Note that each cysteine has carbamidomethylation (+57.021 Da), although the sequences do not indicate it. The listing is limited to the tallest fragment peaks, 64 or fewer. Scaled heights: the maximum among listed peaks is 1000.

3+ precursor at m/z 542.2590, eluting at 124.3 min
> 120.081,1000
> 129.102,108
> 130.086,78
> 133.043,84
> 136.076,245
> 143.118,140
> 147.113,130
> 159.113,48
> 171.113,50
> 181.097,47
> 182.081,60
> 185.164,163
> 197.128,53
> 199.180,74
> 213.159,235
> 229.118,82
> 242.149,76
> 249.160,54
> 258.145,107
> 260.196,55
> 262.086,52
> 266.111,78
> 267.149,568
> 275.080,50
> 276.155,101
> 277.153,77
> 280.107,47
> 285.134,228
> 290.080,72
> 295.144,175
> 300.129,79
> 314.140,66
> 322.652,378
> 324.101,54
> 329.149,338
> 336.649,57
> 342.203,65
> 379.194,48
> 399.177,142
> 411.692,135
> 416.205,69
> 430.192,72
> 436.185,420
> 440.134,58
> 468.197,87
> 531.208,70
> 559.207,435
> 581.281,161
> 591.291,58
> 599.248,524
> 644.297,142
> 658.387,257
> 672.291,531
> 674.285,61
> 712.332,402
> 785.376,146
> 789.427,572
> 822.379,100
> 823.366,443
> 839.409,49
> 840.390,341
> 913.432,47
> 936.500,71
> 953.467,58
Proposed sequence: FHNCLIQLYCEK
P(correct): 0.99
Modified residues: only the fixed ones
Formula: C72H109N19O20S2
Calculated monoisotopic mass: 1623.7538 Da
Precursor mass error: +0.9 ppm
Share of listed intensity explained: 61%
Neutral mass: 1623.755 Da
Fragment annotation:
m/z 120.08: immonium F
m/z 129.10: y(1)-18
m/z 130.09: y(1)-17
m/z 133.04: immonium C(cam)
m/z 136.08: immonium Y
m/z 147.11: y(1)
m/z 242.15: int. IQ
m/z 249.16: int. LY-28
m/z 258.15: y(2)-18
m/z 262.09: int. CE-28
m/z 275.08: int. NC
m/z 276.16: y(2)
m/z 277.15: int. LY
m/z 280.11: b(4)(2+)
m/z 285.13: b(2)
m/z 290.08: int. CE
m/z 300.13: y(4)(2+)
m/z 324.10: int. YC
m/z 336.65: b(5)(2+)
m/z 399.18: b(3)
m/z 411.69: y(6)-18(2+)
m/z 436.19: y(3)
m/z 531.21: a(4)
m/z 559.21: b(4)
m/z 599.25: y(4)
m/z 644.30: a(5)
m/z 672.29: b(5)
m/z 712.33: y(5)
m/z 785.38: b(6)
m/z 822.38: y(6)-18
m/z 823.37: y(6)-17
m/z 840.39: y(6)
m/z 913.43: b(7)
m/z 953.47: y(7)

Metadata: Species sampled: Homo sapiens. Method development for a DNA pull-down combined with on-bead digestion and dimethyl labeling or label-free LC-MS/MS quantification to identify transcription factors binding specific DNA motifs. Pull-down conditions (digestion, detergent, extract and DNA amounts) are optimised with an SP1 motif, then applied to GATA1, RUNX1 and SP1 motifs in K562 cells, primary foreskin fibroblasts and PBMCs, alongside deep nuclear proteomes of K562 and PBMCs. Recorded for this sample: material: peripheral blood mononuclear cell nuclear extract; treatment: none (nuclear proteome); extract: nuclear extract, FASP digest; method: label-free, SAX fractionation; fraction: SAX pH 6. Enzyme: trypsin. Acquired with HCD fragmentation.